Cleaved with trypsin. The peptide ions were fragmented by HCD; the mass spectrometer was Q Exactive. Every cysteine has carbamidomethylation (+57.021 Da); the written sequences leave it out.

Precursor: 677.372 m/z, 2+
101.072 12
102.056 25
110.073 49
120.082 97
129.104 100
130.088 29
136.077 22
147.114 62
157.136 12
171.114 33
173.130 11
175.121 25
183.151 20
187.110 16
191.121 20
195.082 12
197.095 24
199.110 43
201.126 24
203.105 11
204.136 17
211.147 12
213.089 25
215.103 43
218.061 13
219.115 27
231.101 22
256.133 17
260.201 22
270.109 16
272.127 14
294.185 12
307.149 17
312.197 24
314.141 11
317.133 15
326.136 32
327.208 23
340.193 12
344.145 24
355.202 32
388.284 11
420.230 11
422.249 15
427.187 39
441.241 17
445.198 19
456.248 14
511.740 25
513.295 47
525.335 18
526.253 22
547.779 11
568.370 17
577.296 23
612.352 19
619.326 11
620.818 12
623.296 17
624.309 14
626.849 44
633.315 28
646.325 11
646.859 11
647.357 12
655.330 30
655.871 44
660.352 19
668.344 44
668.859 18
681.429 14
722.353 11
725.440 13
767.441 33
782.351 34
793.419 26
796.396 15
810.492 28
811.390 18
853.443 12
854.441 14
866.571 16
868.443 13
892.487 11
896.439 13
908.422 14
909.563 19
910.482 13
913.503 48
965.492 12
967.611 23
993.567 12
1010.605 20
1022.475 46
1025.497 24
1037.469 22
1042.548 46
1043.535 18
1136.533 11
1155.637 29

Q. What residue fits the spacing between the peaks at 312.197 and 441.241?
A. Measured gap 129.044 versus residue mass 129.043: a match to glutamate (E).

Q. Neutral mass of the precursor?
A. 1352.729 Da, where the mass equals 2 times (m/z − 1.00728).

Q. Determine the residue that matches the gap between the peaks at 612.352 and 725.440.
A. The step is 113.088; leucine or isoleucine (L/I) has residue mass 113.084 and matches it.

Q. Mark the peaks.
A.
y(1)	147.114
y(2)	260.201
y(5)	612.352
y(6)	725.440
y(8)	913.503
y(9)	1042.548
y(10)	1155.637
y(11)²⁺	626.849
b(2)	199.110
b(3)	312.197
b(4)	441.241
b(10)²⁺	547.779
y(1)-H2O	129.104
y(1)-NH3	130.088
y(7)-NH3²⁺	420.230
b(3)-H2O	294.185
a(2)	171.114
p-NH3²⁺	668.859
internal PIE	340.193
immonium Q	101.072
immonium E	102.056
immonium H	110.073

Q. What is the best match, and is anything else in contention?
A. TPIEGMLSHQLK (prob. 0.99)

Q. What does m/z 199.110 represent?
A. m/z 199.110: b(2), the first 2 residues (TP), charge 1+.

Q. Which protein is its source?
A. Proliferation-associated protein 2G4 (PA2G4, Q9UQ80), residues 180 to 191.

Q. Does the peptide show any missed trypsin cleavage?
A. It has none.